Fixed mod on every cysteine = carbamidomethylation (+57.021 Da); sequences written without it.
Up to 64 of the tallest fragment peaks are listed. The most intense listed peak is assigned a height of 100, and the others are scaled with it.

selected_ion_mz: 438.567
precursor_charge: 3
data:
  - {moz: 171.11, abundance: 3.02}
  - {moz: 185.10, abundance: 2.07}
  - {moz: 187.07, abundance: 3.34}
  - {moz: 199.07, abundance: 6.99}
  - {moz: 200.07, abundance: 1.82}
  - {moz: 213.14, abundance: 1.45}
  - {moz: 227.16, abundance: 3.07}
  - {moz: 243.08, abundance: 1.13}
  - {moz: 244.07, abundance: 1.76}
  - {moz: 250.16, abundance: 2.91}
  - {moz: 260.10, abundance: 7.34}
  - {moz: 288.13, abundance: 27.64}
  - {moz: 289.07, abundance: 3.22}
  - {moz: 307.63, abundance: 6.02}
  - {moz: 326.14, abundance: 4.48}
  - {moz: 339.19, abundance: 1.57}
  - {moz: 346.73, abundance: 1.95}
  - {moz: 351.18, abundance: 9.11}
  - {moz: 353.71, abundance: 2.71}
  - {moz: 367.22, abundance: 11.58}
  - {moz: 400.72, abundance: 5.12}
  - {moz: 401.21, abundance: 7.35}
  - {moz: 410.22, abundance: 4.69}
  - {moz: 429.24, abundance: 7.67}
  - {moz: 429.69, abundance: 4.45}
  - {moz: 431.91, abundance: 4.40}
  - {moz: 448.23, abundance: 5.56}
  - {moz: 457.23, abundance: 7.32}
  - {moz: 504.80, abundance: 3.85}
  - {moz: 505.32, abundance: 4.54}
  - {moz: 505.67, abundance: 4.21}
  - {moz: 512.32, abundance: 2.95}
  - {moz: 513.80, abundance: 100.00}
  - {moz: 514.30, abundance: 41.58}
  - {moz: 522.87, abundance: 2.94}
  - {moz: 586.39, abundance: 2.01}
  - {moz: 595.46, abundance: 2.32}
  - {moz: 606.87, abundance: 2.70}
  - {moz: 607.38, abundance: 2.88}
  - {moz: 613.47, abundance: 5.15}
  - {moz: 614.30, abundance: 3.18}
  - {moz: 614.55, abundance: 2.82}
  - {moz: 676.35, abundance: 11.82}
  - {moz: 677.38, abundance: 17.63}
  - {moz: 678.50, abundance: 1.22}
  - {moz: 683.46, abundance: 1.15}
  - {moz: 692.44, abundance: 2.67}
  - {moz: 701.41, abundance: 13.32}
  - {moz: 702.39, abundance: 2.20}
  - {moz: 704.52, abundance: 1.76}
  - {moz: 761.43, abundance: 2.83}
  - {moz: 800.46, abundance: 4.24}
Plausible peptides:
#1 TWILVSN(+0.98)GSHAK: 95%
Modifications: deamidation on N7
Bond coverage: 5 of 11
Neutral mass: 1312.679 Da
Residues the ladder does not order: S6-K12
Ions assigned: a2 = 260.10, b2 = 288.13, y7 2+ or b6 2+ = 351.18, y8 2+ = 400.72, b3 = 401.21, y9 2+ = 457.23, y10 2+ = 513.80, b4 = 514.30, y11 2+ = 606.87, b5 = 613.47, y7 = 701.41, y7 M+1 = 702.39, y8 = 800.46

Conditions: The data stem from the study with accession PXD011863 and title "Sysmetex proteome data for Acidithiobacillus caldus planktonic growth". Sample origin: Acidithiobacillus caldus. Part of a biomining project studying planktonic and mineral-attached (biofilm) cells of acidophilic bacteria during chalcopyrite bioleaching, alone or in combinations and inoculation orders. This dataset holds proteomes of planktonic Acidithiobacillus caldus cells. Proteins were digested with trypsin. The spectra were recorded on LTQ Orbitrap Elite. Fragment tolerance: 0.5 m/z.